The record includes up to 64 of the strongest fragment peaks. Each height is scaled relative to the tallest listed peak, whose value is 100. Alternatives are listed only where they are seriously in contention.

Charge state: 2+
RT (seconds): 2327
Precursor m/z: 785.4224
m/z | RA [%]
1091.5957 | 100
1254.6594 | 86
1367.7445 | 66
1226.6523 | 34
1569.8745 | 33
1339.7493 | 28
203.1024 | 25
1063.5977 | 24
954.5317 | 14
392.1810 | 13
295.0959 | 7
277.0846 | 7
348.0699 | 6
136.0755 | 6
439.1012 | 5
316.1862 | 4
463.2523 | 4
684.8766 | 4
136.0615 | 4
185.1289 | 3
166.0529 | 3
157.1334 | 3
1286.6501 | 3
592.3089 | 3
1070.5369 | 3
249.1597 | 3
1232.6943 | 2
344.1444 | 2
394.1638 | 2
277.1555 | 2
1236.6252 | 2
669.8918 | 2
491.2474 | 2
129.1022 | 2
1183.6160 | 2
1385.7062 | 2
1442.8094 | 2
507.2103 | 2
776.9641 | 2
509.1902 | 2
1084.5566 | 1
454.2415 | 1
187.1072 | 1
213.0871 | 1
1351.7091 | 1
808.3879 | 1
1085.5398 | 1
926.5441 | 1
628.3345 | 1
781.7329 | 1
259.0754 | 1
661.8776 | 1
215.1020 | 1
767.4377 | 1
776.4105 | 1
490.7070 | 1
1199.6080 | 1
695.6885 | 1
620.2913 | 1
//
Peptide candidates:
* AIVSGLRQEHYLPS - confident, 99%
Modified residues: none | Molecular formula: C70H112N20O21 | Theoretical neutral mass: 1568.8311 Da | Bond coverage: 7 of 13 | Protein's organism: Homo sapiens | Neutral mass: 1568.830 Da
Assigned peaks: 203.1024 = y2 +PS | 316.1862 = y3 +L | 1199.6080 = y10 | 1286.6501 = y11 +S | 1385.7062 = y12 +V | 185.1289 = b2 +AI | 954.5317 = b9 | 1091.5957 = b10 +H | 1254.6594 = b11 +Y | 1367.7445 = b12 +L | 157.1334 = a2 | 926.5441 = a9 | 1063.5977 = a10 | 1339.7493 = a12 | 776.4105 = parent-H2O^2+ | 187.1072 = internal VS | 249.1597 = internal YL-CO | 277.1555 = internal YL | 136.0755 = immonium Y

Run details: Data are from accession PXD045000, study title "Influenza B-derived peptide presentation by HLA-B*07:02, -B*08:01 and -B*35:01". The biological source of the sample is Homo sapiens. Experimental condition: strain: C1R.B*07:02; material: B-lymphoblastoid cells; genotype: transfected with HLA-B*07:02; treatment: uninfected; extract: HLA class I peptides immunopurified with W6/32 antibody; fraction: pool 7. Which protease was used? None; the peptides were measured undigested. The instrument was Q Exactive.